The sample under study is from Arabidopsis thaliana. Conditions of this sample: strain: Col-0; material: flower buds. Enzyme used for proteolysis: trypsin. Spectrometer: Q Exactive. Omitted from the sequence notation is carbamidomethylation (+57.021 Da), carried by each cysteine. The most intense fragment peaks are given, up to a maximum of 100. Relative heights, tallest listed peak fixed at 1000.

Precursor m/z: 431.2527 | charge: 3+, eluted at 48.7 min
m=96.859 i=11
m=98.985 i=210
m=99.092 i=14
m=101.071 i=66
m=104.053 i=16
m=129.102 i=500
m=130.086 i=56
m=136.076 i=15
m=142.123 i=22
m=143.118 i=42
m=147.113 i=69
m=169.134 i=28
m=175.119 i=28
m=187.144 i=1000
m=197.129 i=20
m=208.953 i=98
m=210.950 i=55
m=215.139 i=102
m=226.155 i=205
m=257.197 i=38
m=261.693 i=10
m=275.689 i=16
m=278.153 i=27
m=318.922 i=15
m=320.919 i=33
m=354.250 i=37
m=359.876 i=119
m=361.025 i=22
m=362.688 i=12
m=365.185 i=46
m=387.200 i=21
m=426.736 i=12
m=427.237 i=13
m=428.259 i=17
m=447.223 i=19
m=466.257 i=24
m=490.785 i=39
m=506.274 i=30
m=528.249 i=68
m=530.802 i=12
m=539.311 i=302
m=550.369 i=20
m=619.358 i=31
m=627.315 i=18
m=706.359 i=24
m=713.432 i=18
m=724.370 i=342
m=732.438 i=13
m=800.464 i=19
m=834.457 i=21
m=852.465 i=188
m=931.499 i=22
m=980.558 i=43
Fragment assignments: 147.113 y1, 278.153 y2, 365.185 y3, 528.249 y4, 627.315 y5, 724.370 y6, 362.688 y6++, 852.465 y7, 426.736 y7++, 980.558 y8, 490.785 y8++, 539.311 y9++, 359.876 y9+++, 215.139 b2, 129.102 y1-H2O, 130.086 y1-NH3, 706.359 y6-H2O, 834.457 y7-H2O, 530.802 y9-NH3++, 197.129 b2-H2O, 550.369 b5-H2O, 275.689 b5-H2O++, 187.144 a2, 226.155 internal PK, 257.197 internal KK, 354.250 internal PKK, 447.223 internal PVYS, 713.432 internal PKKPVY, 104.053 imm. M, 136.076 imm. Y, 427.237 y7++ 13C
Candidate: TLPKKPVYSMK
How sure: 0.99
Formula: C60H102N14O15S | Theoretical neutral mass: 1290.7370 Da | Error: -0.5 ppm | Share of listed intensity explained: 80% | Bond coverage: 9 of 10 | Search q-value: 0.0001 | Measured neutral mass: 1290.736 Da